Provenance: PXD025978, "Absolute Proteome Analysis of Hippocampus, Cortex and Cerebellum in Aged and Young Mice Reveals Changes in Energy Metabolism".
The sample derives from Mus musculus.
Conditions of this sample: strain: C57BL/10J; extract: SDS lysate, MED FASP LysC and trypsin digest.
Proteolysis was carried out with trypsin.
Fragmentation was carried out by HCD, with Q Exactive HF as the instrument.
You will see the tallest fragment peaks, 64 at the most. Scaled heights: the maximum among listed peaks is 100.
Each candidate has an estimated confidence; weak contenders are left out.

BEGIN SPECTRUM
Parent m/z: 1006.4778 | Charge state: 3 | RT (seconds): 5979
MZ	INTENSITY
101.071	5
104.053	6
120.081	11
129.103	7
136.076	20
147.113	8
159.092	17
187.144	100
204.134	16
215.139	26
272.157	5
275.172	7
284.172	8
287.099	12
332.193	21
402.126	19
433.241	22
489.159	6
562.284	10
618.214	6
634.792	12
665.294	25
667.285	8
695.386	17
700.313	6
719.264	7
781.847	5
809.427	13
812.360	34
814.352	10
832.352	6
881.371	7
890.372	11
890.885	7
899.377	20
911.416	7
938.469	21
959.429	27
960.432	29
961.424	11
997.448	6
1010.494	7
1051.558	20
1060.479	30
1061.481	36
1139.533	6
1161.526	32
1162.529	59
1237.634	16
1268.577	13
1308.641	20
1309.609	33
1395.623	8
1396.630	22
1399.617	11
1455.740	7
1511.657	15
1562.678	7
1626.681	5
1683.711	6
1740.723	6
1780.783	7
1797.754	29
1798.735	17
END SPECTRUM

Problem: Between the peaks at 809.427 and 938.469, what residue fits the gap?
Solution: The gap is 129.042, which matches glutamate (E), residue mass 129.043.

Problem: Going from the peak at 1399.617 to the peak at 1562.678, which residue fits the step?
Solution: For a gap of 163.061, the match is tyrosine (Y), with residue mass 163.063.

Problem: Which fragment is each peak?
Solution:
  147.11 y(1) +K
  284.17 y(2) +H
  695.39 y(6)
  809.43 y(7) +N
  938.47 y(8) +E
  1051.56 y(9) +L
  1237.63 y(10) +W
  1455.74 y(12) +FA
  911.42 b(9)
  1010.49 b(10) +V
  1139.53 b(11) +E
  1268.58 b(12) +E
  634.79 b(12)++
  1399.62 b(13) +M
  700.31 b(13)++
  1562.68 b(14) +Y
  781.85 b(14)++
  1780.78 b(16) +FA
  129.10 y(1)-H2O
  101.07 imm Q
  104.05 imm M
  120.08 imm F
  136.08 imm Y
  159.09 imm W

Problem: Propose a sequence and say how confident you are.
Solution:
1. SRSGVSSSYVEEMYFAWLENPQSVHK (confidence 99%)

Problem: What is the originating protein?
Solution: 2-oxoglutarate dehydrogenase-like, mitochondrial (Ogdhl, E9Q7L0), residues 43 to 68.

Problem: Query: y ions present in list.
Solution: y1, y2, y6, y7, y8, y9, y10 and y12.